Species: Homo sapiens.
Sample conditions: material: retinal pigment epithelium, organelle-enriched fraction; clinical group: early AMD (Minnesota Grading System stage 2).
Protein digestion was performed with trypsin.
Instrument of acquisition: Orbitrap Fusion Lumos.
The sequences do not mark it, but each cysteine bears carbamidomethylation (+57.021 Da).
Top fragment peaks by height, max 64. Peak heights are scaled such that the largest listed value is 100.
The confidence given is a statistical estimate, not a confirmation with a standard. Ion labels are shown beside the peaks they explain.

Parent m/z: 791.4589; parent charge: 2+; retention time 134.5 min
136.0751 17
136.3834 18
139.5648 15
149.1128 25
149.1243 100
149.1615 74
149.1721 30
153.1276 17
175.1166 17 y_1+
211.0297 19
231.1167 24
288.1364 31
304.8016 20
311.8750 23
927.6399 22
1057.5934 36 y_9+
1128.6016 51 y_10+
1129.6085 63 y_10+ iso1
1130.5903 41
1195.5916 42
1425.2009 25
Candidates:
- LVGALASALCQLPLR (toss-up, 60%)
Precursor neutral mass: 1580.903 Da